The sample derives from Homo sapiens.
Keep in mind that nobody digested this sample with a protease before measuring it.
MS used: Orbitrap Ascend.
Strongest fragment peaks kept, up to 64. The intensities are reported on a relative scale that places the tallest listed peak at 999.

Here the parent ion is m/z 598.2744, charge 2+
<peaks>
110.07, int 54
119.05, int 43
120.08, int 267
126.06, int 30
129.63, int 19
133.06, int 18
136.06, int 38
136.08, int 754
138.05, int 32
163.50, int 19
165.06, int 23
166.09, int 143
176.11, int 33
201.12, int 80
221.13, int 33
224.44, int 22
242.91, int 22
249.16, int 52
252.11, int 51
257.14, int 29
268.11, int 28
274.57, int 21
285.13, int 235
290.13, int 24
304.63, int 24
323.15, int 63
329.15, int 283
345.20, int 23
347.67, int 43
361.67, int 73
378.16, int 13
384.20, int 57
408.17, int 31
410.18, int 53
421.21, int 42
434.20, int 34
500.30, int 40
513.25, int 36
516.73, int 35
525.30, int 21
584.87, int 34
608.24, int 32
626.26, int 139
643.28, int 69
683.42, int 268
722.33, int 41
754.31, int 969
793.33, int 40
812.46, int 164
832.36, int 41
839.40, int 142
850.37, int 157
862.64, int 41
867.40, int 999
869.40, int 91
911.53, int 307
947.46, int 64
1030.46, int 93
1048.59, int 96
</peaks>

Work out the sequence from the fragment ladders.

Precursor m/z = 598.2744, charge = 2+, neutral mass = 1194.534 Da.

b series from the N-terminal end, starting value H+ (1.007):
b2 252.11: +251.10 = a gap consistent with H + N
b3 323.15: +71.04 = A
b4 410.18: +87.03 = S
b6 626.26: +216.08 = a gap consistent with C + L/I, or D + T, or E + S
b7 754.31: +128.05 = Q
b8 867.40: +113.09 = L/I
b9 1030.46: +163.06 = Y
MH+ less water exceeds the last b ion by 147.07, corresponding to F

Result: [gap 251.10]AS[gap 216.08]QLYF, incomplete where a mass is shown. L is written for L/I.

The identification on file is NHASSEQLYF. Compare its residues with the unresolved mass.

- NH: calculated 251.102, observed 251.10
- SE: calculated 216.075, observed 216.08
Whole peptide: calculated 1194.531 Da, measured 1194.534.

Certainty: very high
Peak labels: imm H at 110.07; imm F at 120.08; imm Y at 136.08; y1+ at 166.09; b2+ at 252.11; b6-H2O++ at 304.63; b3+ at 323.15; y2+ at 329.15; b4+ at 410.18; b8++ at 434.20; b6-H2O+ at 608.24; b6+ at 626.26; b7+ at 754.31; a8+ at 839.40; b8-NH3+ at 850.37; b8+ at 867.40; b9+ at 1030.46